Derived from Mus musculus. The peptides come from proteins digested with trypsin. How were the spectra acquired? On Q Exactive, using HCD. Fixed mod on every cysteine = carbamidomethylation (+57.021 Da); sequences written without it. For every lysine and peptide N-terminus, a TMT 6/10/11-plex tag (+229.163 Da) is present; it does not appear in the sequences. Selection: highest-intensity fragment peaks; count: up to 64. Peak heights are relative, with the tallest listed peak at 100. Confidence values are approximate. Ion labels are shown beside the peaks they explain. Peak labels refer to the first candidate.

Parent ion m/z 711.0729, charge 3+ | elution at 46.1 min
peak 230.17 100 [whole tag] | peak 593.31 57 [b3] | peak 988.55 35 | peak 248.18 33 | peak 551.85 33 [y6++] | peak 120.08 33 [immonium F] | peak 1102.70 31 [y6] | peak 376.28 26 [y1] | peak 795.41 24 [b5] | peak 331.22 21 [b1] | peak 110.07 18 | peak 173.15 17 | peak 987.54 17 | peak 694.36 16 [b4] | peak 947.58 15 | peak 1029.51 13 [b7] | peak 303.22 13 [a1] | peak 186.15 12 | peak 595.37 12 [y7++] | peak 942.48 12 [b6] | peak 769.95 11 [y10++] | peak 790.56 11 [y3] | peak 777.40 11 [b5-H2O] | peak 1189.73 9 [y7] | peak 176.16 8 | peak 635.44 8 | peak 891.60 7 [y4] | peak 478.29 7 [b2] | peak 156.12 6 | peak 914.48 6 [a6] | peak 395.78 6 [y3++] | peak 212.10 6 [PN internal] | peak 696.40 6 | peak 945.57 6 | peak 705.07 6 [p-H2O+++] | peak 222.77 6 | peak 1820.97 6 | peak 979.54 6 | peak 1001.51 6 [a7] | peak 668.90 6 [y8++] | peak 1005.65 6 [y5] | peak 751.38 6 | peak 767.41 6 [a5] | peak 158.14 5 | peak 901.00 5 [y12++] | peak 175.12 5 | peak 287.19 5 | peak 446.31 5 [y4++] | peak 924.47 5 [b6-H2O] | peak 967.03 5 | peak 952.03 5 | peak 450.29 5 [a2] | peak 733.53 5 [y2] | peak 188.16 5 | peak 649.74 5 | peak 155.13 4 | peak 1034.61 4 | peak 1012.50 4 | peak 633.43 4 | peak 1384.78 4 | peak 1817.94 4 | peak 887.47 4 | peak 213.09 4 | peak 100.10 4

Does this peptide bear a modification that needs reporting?
No, there is none to report.

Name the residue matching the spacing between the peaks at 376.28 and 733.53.
Observed 357.25, residue mass 357.26, matched to lysine (K) with a TMT 6/10/11-plex tag.

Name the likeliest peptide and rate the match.
TFDTTFSPNTGKK
Reliability: 99%
Runners-up: -

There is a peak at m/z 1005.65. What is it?
m/z 1005.65 is labelled y5, which refers to the last 5 residues (NTGKK), charge 1+.

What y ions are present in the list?
y1, y2, y3, y4, y5, y6, y7, y8, y10 and y12.

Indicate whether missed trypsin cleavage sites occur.
No cut occurred after K12, so the count is 1.